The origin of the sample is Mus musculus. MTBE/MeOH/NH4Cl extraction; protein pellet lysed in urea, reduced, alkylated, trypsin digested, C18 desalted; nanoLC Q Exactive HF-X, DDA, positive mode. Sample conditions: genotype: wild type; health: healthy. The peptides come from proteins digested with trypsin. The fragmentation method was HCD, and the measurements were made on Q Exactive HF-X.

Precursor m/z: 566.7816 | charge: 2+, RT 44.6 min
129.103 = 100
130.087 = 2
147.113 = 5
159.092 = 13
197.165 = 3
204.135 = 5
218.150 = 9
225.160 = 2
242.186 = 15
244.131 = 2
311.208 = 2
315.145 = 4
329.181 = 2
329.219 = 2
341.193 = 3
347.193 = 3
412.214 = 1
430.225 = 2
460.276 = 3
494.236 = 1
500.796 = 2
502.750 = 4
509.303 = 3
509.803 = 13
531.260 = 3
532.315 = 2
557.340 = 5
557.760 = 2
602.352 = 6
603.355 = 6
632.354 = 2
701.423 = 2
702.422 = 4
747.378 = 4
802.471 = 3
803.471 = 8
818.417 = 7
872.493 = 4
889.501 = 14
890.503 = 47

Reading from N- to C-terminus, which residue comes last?
Lysine, K.

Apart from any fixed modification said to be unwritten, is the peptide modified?
No, none.

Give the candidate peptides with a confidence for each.
#1 AGWADKYHGK: secure, 99%

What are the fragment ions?
y(1)-H2O = 129.103, y(1)-NH3 = 130.087, y(1) = 147.113, Imm-W = 159.092, y(2) = 204.135, b(3) = 315.145, y(3) = 341.193, y(8)-NH3++ = 494.236, y(8)++ = 502.750, y(9)++ = 531.260, y(5) = 632.354, y(6) = 747.378, y(7) = 818.417

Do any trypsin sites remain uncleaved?
Missed sites: 1, after K6.

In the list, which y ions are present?
y1, y2, y3, y5, y6, y7, y8 and y9.

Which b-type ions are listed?
b3.

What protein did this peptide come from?
Aldehyde dehydrogenase, mitochondrial (Aldh2, P47738), residues 152 to 161.